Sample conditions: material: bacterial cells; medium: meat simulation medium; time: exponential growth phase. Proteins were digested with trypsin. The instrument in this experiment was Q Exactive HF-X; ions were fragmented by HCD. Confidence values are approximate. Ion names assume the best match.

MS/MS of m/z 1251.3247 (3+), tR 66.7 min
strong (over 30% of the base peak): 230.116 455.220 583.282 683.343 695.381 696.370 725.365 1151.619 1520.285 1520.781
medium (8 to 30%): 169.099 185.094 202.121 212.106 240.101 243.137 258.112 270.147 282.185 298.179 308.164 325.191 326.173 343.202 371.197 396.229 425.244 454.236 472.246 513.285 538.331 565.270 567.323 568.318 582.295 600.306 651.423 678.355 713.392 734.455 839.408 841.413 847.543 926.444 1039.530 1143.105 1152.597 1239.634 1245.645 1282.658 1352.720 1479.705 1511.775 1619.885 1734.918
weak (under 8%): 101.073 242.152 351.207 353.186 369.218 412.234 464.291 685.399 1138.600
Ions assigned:
412.234 → y(3)
513.285 → y(4)
725.365 → y(6)
839.408 → y(7)
926.444 → y(8)
1039.530 → y(9)
1138.600 → y(10)
1282.658 → y(12)
1520.285 → y(29)^2
230.116 → b(2)
343.202 → b(3)
472.246 → b(4)
600.306 → b(5)
713.392 → b(6)
683.343 → y(13)-H2O^2
1511.775 → y(29)-NH3^2
212.106 → b(2)-H2O
325.191 → b(3)-H2O
326.173 → b(3)-NH3
454.236 → b(4)-H2O
455.220 → b(4)-NH3
582.295 → b(5)-H2O
583.282 → b(5)-NH3
695.381 → b(6)-H2O
696.370 → b(6)-NH3
101.073 → a(1)
202.121 → a(2)
685.399 → a(6)
1245.645 → precursor-NH3^3
240.101 → int EQ-H2O
242.152 → int QL
243.137 → int IE
258.112 → int EQ
353.186 → int IEQ-H2O
371.197 → int IEQ
425.244 → int PLVD
538.331 → int PLVDI
1520.781 → y(29)^2+i
Putative peptide: QTIEQLPLVDILTLSATGTEMNTGSVISNPDTHQK [good, 90%]
Molecular formula: C160H267N43O58S; Calculated monoisotopic mass: 3750.8986 Da; Mass error: +14.3 ppm; Matched intensity: 72%; Cleavages seen: 13 of 34; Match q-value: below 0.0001; Order taken from the database: Q1-T2, P7-T23, G24-S25, P30-D31, H33-K35